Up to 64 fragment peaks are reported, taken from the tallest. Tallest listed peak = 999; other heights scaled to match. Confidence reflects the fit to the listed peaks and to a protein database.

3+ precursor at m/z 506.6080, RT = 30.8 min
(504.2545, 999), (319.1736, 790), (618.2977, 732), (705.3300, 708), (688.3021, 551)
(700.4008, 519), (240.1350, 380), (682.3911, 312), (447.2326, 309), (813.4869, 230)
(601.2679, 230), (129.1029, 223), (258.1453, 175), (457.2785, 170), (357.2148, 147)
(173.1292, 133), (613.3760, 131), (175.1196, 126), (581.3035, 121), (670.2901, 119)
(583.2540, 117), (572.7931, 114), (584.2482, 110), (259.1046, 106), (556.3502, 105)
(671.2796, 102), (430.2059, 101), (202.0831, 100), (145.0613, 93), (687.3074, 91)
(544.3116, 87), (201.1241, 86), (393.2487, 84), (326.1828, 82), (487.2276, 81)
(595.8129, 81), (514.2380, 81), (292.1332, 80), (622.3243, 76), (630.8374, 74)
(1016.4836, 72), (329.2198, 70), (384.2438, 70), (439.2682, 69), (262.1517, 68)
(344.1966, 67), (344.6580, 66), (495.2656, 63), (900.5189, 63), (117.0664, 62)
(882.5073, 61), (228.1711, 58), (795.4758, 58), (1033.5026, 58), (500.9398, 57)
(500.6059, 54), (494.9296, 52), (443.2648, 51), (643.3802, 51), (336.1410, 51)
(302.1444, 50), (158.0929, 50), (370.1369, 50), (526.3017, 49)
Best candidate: SLRKGASLSNGQGSR
Probability: 90%
Modifications: none
Formula: C60H108N24O22
Precursor mass error: -3.2 ppm
Explained intensity: 59%
Cleavages seen: 11 of 14
From protein: Cytoplasmic protein NCK2 (NCK2, O43639)
Residues: 181-195
Species: Homo sapiens
Stretches of unproven order: S1-L2, G5-A6, S7-L8
Peak labels: 504.2545 -> y_5; 319.1736 -> y_3; 618.2977 -> y_6; 705.3300 -> y_7; 688.3021 -> y_7-NH3; 447.2326 -> y_4; 601.2679 -> y_6-NH3; 173.1292 -> a_2; 613.3760 -> b_6; 175.1196 -> y_1; 581.3035 -> y_12++; 572.7931 -> y_12-NH3++; 259.1046 -> internal-SNG; 430.2059 -> y_4-NH3; 202.0831 -> internal-SN; 145.0613 -> internal-GS; 201.1241 -> b_2; 487.2276 -> y_5-NH3; 1016.4836 -> y_11-NH3; 262.1517 -> y_2; 344.1966 -> internal-KGAS; 344.6580 -> y_7-NH3++; 117.0664 -> internal-GS-CO; 1033.5026 -> y_11; 500.9398 -> p-NH3+++; 500.6059 -> p-H2O+++; 302.1444 -> y_3-NH3; 158.0929 -> y_1-NH3

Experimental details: The origin of the sample is Homo sapiens. MS/MS fragmentation: HCD.